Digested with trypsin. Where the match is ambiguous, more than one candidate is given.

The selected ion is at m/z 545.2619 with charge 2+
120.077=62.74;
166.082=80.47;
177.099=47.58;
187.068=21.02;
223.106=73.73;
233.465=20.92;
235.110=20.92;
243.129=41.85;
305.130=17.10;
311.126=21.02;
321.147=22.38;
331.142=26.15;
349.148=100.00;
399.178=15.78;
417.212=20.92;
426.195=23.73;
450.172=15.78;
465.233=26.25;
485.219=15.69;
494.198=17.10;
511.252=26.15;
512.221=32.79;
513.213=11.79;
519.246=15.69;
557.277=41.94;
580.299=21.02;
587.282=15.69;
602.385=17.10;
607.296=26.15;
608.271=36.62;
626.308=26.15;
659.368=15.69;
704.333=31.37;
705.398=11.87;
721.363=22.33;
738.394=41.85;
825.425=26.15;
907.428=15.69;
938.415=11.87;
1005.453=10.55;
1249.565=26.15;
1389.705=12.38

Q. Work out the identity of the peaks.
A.
223.106: y2
331.142: b3-18
349.148: b3
465.233: y4
494.198: b4-18
511.252: internal SFYL
512.221: b4
607.296: b5-18
608.271: b5-17
721.363: b6-17
738.394: b6
907.428: b8-17

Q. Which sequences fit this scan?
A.
1. NSFYLLEGF 99%

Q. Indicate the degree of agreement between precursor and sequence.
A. Error -7.9 ppm vs. calculated m/z 545.2662.